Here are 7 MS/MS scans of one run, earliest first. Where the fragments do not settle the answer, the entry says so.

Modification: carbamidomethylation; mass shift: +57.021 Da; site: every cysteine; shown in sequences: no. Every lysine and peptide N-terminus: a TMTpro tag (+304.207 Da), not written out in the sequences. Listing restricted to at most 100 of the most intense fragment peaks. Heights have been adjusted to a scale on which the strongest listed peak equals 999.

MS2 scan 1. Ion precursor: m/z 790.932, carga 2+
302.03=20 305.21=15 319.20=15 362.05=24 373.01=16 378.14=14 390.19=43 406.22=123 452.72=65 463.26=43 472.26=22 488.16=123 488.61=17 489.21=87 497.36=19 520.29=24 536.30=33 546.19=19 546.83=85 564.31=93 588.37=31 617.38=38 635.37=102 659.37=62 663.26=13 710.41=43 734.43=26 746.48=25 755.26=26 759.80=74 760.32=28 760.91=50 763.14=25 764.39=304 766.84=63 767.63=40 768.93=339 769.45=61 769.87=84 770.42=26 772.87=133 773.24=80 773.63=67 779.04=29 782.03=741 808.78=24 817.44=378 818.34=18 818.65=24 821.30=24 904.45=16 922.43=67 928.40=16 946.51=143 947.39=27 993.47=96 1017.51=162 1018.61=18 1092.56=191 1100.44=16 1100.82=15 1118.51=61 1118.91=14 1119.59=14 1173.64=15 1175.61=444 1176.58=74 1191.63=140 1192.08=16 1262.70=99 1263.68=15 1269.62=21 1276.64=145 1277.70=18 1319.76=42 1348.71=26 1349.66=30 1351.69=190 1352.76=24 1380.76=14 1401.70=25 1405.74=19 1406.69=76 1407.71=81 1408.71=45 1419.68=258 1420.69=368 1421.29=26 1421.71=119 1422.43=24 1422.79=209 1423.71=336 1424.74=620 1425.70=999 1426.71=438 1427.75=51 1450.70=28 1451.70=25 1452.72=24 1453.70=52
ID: TGTAEGTAVVAGSR
Confidence in the match: confident, 99%
Modifications: only the fixed ones; Theoretical neutral mass: 1579.8490 Da; Share of listed intensity explained: 40%; Species: Streptomyces formicae
Peak annotations: {"y4": 390.19, "y6": 588.37, "y7": 659.37, "y8": 760.32, "y9": 817.44, "y10": 946.51, "y11": 1017.51, "y12": 1118.51, "y13": 1175.61, "b1": 406.22, "b2": 463.26, "b3": 564.31, "b4": 635.37, "b5": 764.39, "b6": 821.30, "b7": 922.43, "b8": 993.47, "b9": 1092.56, "b10": 1191.63, "b11": 1262.70, "b12": 1319.76, "b13": 1406.69, "y3-NH3": 302.03, "y5-NH3": 472.26, "b4-H2O": 617.38, "b5-H2O": 746.48, "b7-H2O": 904.45, "b10-H2O": 1173.64, "a3": 536.30, "prec-H2O++": 782.03, "y9 iso1": 818.34, "y10 iso1": 947.39, "y11 iso1": 1018.61, "y13 iso1": 1176.58, "b11 iso1": 1263.68, "b13 iso1": 1407.71}

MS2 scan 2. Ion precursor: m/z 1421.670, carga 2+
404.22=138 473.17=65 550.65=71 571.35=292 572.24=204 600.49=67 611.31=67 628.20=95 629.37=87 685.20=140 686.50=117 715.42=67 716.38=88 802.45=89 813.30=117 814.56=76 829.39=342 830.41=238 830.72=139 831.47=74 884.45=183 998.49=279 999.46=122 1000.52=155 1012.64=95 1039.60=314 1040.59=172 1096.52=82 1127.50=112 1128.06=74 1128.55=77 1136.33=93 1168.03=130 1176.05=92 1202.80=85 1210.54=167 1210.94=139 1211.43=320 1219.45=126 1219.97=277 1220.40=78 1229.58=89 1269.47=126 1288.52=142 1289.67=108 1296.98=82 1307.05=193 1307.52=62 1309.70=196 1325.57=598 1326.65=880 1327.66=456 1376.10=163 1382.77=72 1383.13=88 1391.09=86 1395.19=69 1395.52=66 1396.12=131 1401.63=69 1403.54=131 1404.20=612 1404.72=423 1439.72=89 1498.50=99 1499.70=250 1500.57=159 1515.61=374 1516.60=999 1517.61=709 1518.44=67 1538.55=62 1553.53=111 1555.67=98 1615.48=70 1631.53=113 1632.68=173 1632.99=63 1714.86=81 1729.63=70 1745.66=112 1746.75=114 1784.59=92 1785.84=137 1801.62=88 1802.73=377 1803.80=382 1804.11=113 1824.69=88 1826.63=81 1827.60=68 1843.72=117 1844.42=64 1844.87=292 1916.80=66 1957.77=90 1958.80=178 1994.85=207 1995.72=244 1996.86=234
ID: VSHSNPLGNDNNCEN(deam)AQNPGELR with an M+1 precursor
Confidence in the match: likely, 70%
Also possible: VSHSNPLGNDN(deam)NCENAQNPGELR with an M+1 precursor, unlikely, 10%; VSHSNPLGNDNN(deam)CENAQNPGELR with an M+1 precursor, unlikely, 5%; other, unlikely, 15%
Species: Streptomyces formicae
Peak annotations (top candidate): {"y5": 571.35, "y6": 685.20, "y7": 813.30, "y8": 884.45, "y9": 999.46, "y10": 1128.55, "y11": 1288.52, "y13": 1516.60, "y14": 1631.53, "y15": 1745.66, "y16": 1802.73, "y22++": 1219.45, "b1": 404.22, "b3": 628.20, "b4": 715.42, "b5": 829.39, "b7": 1039.60, "b8": 1096.52, "b9": 1210.54, "b10": 1325.57, "b11": 1439.72, "b15": 1957.77, "y18-H2O": 1994.85, "b2-H2O": 473.17, "b3-NH3": 611.31, "b10-H2O": 1307.52, "a3": 600.49, "b7 iso1": 1040.59, "y11 iso1": 1289.67, "y13 iso1": 1517.61, "y15 iso1": 1746.75, "y16 iso1": 1803.80, "y18-H2O iso1": 1995.72}

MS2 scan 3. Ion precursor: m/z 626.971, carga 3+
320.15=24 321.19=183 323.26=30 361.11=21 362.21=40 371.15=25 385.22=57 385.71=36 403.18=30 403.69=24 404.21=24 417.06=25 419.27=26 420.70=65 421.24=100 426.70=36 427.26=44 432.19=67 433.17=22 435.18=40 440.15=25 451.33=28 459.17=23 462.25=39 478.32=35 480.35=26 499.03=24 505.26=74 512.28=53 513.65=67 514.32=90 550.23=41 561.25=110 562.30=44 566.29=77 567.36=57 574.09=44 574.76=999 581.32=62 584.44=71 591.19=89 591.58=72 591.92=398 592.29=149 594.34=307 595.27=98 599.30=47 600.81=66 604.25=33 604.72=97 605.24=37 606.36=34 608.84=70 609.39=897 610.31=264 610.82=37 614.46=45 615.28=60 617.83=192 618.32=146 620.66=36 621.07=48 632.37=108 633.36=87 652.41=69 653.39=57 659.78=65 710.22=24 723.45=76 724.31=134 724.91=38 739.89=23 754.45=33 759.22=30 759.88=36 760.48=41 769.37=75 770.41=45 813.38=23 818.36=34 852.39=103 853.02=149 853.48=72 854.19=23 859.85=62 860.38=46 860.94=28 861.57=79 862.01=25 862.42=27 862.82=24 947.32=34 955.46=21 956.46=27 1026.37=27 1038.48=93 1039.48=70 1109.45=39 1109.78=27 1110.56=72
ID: AEFAEADAHAEAADR with an M+1 precursor
Confidence in the match: probable, 90%
Modifications: only the fixed ones; Theoretical neutral mass: 1876.8876 Da; Share of listed intensity explained: 15%; Species: Streptomyces formicae
Peak annotations: {"y3": 361.11, "y4": 432.19, "y5": 561.25, "y6": 632.37, "y7": 769.37, "y9": 955.46, "y10": 1026.37, "b2": 505.26, "b3": 652.41, "b4": 723.45, "b7": 1038.48, "b8": 1109.45, "b11++": 724.31, "b5 or b14++": 852.39, "y4 iso1": 433.17, "y5 iso1": 562.30, "y7 iso1": 770.41, "b7 iso1": 1039.48}

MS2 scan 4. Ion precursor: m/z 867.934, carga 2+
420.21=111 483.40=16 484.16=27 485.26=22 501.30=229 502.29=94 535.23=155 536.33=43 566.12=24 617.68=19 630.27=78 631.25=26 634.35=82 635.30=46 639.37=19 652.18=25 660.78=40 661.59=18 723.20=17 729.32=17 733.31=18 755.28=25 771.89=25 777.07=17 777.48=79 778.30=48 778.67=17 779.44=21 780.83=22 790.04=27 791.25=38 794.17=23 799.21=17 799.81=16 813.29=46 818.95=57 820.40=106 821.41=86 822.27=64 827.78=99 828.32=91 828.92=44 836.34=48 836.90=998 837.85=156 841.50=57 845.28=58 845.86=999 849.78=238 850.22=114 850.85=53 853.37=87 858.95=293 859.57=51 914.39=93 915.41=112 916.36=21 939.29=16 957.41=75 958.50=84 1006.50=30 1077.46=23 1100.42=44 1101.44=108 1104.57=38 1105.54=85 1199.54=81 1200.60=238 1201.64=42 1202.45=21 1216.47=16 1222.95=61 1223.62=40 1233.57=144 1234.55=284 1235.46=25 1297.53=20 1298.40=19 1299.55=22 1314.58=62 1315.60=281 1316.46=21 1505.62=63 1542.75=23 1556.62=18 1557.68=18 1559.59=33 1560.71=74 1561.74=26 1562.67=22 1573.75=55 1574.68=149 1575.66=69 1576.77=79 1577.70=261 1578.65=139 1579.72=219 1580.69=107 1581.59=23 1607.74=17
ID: DDVWHFEPTQR with an M+1 precursor
Confidence in the match: confident, 99%
Modifications: only the fixed ones; Theoretical neutral mass: 1732.8494 Da; Share of listed intensity explained: 20%; Species: Streptomyces formicae
Peak annotations: {"y4": 501.30, "y5": 630.27, "y6": 777.48, "y7": 914.39, "y8": 1100.42, "y9": 1199.54, "y10": 1314.58, "b1": 420.21, "b2": 535.23, "b3": 634.35, "b4": 820.40, "b5": 957.41, "b6": 1104.57, "b7": 1233.57, "b10": 1559.59, "y4-NH3": 484.16, "y10-NH3": 1297.53, "b10-NH3": 1542.75, "y4 iso1": 502.29, "b2 iso1": 536.33, "y5 iso1": 631.25, "y6 iso1": 778.30, "y10-NH3 iso1": 1298.40}

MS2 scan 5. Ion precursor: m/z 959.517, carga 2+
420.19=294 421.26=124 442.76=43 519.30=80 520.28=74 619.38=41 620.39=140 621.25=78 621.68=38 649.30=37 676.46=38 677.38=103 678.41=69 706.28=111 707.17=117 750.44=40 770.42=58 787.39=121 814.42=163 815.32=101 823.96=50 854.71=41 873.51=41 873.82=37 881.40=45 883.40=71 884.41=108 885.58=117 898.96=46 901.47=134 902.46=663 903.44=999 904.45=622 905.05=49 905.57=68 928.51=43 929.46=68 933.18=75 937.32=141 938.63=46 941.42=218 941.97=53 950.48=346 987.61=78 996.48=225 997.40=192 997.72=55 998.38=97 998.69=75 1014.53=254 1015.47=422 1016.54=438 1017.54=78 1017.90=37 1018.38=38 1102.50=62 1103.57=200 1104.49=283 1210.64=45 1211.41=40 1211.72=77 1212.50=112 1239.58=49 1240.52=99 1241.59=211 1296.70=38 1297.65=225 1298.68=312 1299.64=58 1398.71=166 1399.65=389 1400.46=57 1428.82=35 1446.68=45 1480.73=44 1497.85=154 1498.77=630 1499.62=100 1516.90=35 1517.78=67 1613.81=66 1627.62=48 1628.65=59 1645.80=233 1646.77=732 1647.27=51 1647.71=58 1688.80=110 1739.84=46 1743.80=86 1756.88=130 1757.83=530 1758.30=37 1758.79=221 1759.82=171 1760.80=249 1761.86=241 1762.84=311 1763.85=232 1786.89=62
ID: DVTGHSIPVSFAEPR with an M+2 precursor
Confidence in the match: confident, 99%
Modifications: only the fixed ones; Theoretical neutral mass: 1915.0124 Da; Share of listed intensity explained: 26%; Species: Streptomyces formicae
Peak annotations: {"y5": 619.38, "y6": 706.28, "y8": 902.46, "y9": 1015.47, "y10": 1102.50, "y11": 1239.58, "y12": 1296.70, "b1": 420.19, "b2": 519.30, "b4": 677.38, "b5": 814.42, "b6": 901.47, "b7": 1014.53, "b9": 1210.64, "b10": 1297.65, "y7-H2O": 787.39, "b6-H2O": 883.40, "b7-H2O": 996.48, "b12-H2O": 1497.85, "a6": 873.51, "b3 or y11++": 620.39, "y8-H2O or b6-NH3": 884.41, "prec-NH3++": 950.48, "b5 iso1": 815.32}

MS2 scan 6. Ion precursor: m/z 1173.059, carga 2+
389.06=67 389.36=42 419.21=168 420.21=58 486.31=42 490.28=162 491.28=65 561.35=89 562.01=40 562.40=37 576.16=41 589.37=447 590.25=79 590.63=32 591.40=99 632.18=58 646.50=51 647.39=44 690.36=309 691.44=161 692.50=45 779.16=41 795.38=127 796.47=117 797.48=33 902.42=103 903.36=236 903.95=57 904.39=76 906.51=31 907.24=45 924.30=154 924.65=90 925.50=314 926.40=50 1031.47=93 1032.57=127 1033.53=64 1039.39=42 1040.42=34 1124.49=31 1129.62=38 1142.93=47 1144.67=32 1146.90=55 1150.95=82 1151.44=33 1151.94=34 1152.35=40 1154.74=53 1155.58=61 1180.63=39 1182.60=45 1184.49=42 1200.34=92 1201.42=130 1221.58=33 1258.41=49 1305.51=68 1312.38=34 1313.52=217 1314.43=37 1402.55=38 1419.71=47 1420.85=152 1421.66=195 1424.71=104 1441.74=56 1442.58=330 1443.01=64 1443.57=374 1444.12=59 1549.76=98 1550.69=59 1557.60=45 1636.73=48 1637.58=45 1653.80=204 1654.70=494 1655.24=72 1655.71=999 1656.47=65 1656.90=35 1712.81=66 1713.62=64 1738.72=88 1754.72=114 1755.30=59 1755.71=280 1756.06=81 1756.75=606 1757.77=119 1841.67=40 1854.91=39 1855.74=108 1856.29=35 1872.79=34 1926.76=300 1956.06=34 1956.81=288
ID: N(deam)AVTPDEICDEYGADTLR with an M+1 precursor
Confidence in the match: likely, 80%
Also possible: NAVTPDEICDEYGADTLR with an M+2 precursor, unlikely, 10%
Species: Streptomyces formicae
Peak annotations (top candidate): {"y3": 389.36, "y6": 632.18, "y7": 795.38, "y8": 924.30, "y9": 1039.39, "y12": 1441.74, "y14": 1653.80, "y15": 1754.72, "b6": 903.36, "b7": 1032.57, "b9": 1305.51, "b10": 1420.85, "b11": 1549.76, "b12": 1712.81, "b15": 1956.06, "y4-H2O": 486.31, "y8-H2O": 906.51, "y10-NH3": 1182.60, "y10-H2O++": 591.40, "y12-NH3": 1424.71, "y14-NH3": 1636.73, "b10-H2O": 1402.55, "b7 iso1": 1033.53, "y9 iso1": 1040.42, "b11 iso1": 1550.69, "y14-NH3 iso1": 1637.58, "b12 iso1": 1713.62}

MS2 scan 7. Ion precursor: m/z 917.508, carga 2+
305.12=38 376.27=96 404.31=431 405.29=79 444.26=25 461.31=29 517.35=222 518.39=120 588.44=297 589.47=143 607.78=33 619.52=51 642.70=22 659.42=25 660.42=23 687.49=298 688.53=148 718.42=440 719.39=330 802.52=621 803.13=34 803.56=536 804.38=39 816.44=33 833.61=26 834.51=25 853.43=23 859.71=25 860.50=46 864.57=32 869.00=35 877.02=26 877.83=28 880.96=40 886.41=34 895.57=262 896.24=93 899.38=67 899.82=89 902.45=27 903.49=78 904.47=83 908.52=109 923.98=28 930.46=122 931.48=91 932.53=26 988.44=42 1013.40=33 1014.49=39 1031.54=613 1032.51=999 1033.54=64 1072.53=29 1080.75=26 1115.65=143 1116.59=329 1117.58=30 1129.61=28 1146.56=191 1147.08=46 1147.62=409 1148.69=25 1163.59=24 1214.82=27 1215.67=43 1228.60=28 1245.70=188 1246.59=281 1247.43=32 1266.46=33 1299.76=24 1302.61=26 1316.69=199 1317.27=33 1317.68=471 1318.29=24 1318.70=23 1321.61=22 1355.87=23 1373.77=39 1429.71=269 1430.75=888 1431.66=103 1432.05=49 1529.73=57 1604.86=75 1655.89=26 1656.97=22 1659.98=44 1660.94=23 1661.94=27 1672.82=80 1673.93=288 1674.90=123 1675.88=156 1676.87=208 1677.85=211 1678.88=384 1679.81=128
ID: VLAVDTPDVSAGGTAR with an M+1 precursor
Confidence in the match: confident, 99%
Modifications: only the fixed ones; Theoretical neutral mass: 1831.9964 Da; Share of listed intensity explained: 36%; Species: Streptomyces formicae
Peak annotations: {"y5": 461.31, "y8": 718.42, "y10": 930.46, "y11": 1031.54, "y12": 1146.56, "y13": 1245.70, "y14": 1316.69, "y15": 1429.71, "b2": 517.35, "b3": 588.44, "b4": 687.49, "b5": 802.52, "b6": 903.49, "b8": 1115.65, "b9": 1214.82, "y5-NH3": 444.26, "y9-NH3": 816.44, "y11-NH3": 1014.49, "y12-NH3": 1129.61, "y13-NH3": 1228.60, "a1": 376.27, "b1 or y4": 404.31, "b3 iso1": 589.47, "b4 iso1": 688.53, "y10 iso1": 931.48}

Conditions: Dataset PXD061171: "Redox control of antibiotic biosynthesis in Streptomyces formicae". Sample origin: Streptomyces formicae. Proteolysis was carried out with trypsin. Run on Orbitrap Eclipse, fragmented with CID. Expect fragment mass errors of up to 0.5 m/z.